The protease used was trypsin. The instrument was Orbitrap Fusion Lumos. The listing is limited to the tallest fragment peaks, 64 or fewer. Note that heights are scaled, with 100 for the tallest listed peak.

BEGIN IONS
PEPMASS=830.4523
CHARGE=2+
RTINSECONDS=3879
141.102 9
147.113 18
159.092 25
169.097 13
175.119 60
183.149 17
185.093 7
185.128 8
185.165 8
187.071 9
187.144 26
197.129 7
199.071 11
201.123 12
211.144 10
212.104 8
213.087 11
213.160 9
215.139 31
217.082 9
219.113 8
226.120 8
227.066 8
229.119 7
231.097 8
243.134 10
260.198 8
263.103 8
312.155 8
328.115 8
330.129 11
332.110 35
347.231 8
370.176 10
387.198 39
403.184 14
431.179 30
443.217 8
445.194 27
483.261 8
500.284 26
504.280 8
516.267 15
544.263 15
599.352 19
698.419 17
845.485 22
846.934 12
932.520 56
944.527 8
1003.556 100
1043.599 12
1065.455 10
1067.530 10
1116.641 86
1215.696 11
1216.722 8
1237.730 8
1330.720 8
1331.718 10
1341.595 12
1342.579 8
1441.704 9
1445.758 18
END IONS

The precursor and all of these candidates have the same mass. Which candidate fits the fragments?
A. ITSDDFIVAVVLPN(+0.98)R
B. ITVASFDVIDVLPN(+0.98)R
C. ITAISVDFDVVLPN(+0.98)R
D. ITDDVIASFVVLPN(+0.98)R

Best fit: D
Count the b and y ions that match: 7 for A, 6 for B, 7 for C and 13 for D.

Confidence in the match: 98%
Peaks accounted for: 1003.556 = y9, 1116.641 = y10, 175.119 = y1, 932.520 = y8, 387.198 = y3, 332.110 = internal-TDD, 215.139 = b2, 431.179 = internal-TDDV, 445.194 = b4, 500.284 = y4, 187.144 = a2, 845.485 = y7, 599.352 = y5, 1445.758 = y13, 698.419 = y6, 183.149 = internal-LP-CO, 516.267 = a5, 544.263 = b5, 213.087 = internal-PN(+0.98), 199.071 = internal-TD-H2O, 330.129 = internal-DDV, 370.176 = y3-NH3, 211.144 = internal-LP, 217.082 = internal-TD, 213.160 = internal-VI, 185.128 = internal-IA, 185.165 = internal-VI-CO, 312.155 = b3-H2O, 443.217 = internal-DDVI, 483.261 = y4-NH3, 197.129 = b2-H2O, 185.093 = internal-PN(+0.98)-CO